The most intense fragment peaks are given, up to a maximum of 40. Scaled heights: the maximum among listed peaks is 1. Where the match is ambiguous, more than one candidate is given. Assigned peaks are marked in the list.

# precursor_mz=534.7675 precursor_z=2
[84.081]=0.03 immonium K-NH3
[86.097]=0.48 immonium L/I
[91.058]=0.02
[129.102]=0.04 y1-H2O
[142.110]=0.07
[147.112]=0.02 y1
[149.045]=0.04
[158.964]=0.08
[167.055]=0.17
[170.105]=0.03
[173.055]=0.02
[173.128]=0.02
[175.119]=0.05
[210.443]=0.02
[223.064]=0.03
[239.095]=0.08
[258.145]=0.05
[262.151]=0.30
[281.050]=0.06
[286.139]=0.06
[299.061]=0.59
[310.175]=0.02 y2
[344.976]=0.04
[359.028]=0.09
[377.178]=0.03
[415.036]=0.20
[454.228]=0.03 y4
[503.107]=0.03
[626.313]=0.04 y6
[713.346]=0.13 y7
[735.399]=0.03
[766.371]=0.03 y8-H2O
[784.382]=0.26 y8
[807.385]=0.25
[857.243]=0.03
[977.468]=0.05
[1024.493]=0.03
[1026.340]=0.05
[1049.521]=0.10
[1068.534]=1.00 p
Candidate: NGIASTAGSYK, probability 0.99
PTMs: none
Theoretical neutral mass: 1067.5247 Da
Source protein: Uncharacterized protein (NVIE_017570, A0A060HLC3)
Location: 126-136
Neutral mass: 1067.520 Da
Order not shown by the fragments: N1-I3, T6-A7, G8-S9

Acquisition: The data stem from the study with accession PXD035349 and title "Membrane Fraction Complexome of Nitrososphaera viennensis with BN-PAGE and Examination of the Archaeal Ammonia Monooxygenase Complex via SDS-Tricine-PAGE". Organism: Nitrososphaera viennensis EN76. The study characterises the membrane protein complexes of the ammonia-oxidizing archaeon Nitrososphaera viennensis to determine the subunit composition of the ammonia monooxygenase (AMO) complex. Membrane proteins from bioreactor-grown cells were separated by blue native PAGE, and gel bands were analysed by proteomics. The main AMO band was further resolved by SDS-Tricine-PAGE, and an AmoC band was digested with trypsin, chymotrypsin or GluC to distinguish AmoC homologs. Conditions of this sample: strain: EN76; material: membrane fraction; medium: freshwater medium with ammonium chloride and pyruvate; setting: continuous bioreactor culture; extract: n-dodecyl-beta-D-maltoside solubilised membrane proteins, gel bands. The sample was digested using trypsin. The measurements were made on Q Exactive HF. Processing: isotope clusters collapsed and converted to charge 1; other peaks left as measured.